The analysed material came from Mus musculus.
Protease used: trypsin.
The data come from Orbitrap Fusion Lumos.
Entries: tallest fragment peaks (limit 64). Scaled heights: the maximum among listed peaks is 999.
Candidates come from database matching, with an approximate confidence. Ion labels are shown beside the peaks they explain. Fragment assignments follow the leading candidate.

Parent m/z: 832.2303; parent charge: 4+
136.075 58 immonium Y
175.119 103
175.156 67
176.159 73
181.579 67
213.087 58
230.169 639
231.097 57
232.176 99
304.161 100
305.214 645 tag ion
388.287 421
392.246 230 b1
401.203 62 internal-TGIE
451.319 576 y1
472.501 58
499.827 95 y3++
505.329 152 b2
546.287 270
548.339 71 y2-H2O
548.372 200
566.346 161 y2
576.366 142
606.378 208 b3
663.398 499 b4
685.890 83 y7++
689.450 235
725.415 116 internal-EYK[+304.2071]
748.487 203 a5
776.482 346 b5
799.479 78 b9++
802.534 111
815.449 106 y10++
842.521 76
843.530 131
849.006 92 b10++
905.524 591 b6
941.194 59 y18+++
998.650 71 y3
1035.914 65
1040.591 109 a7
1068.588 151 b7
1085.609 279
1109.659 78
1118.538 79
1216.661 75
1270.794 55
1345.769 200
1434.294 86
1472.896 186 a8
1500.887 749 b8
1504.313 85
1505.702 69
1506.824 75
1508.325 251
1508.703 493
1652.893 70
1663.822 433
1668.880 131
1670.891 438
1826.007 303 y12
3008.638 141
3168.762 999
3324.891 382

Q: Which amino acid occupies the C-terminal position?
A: K = lysine.

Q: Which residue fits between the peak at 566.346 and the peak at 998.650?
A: Observed difference: 432.304. Matching residue: lysine (K) with a TMTpro tag. Residue mass: 432.302.

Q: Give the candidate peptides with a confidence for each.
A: [+304.2071]-SLTGIEYK[+304.2071]PVSATGAEDK[+304.2071]DK[+304.2071]
Estimated probability: 99%
Next best: none

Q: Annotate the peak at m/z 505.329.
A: That's b2 at m/z 505.329, in other words the first 2 residues (SL), charge 1+.